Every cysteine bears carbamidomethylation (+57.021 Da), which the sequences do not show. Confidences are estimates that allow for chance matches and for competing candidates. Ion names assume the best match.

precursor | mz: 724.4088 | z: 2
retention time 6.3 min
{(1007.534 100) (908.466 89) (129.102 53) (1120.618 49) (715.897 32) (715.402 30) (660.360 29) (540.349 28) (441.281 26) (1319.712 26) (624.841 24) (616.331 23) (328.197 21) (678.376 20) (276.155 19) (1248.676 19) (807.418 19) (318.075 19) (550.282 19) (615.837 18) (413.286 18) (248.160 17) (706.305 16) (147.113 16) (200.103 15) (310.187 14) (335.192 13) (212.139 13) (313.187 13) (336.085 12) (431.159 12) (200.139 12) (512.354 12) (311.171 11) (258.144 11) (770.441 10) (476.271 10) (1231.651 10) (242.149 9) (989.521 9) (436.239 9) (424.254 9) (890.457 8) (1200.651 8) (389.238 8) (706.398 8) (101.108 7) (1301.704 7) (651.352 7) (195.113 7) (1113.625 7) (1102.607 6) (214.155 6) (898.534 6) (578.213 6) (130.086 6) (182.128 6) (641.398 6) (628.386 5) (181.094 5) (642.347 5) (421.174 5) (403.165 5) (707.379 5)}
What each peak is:
- 147.113: y1 +K
- 248.160: y2 +T
- 335.192: y3 +S
- 436.239: y4 +T
- 550.282: y5 +N
- 678.376: y6 +K
- 807.418: y7 +E
- 908.466: y8 +T
- 1007.534: y9 +V
- 1120.618: y10 +I
- 1248.676: y11 +Q
- 624.841: y11++
- 1319.712: y12 +A
- 660.360: y12++
- 200.139: b2 +KA
- 328.197: b3 +Q
- 441.281: b4 +I
- 540.349: b5 +V
- 641.398: b6 +T
- 770.441: b7 +E
- 898.534: b8 +K
- 1113.625: b10 +NT
- 1200.651: b11 +S
- 1301.704: b12 +T
- 651.352: b12++
- 129.102: y1-H2O
- 130.086: y1-NH3
- 890.457: y8-H2O
- 989.521: y9-H2O
- 1102.607: y10-H2O
- 1231.651: y11-NH3
- 615.837: y11-H2O++
- 616.331: y11-NH3++
- 182.128: b2-H2O
- 310.187: b3-H2O
- 311.171: b3-NH3
- 424.254: b4-NH3
- 642.347: b12-H2O++
- 101.108: a1
- 413.286: a4
- 512.354: a5
- 715.402: parent-H2O++
- 715.897: parent-NH3++
- 200.103: internal-AQ
- 214.155: internal-QI-CO
- 242.149: internal-QI
- 258.144: internal-EK
- 313.187: internal-AQI
Rank 1: KAQIVTEKNTSTK
Certainty: 0.99
Precursor error: -0.8 ppm; Share of listed intensity explained: 86%; Cleavages seen: 12 of 12; Taxon: Homo sapiens; Order taken from the database: none

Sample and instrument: Sampled organism(s): Homo sapiens. Sample details: material: right atrium biopsy; clinical group: mitral valve regurgitation; fraction: 3. Digest: trypsin. The spectra come from Q Exactive, and fragmentation was by HCD.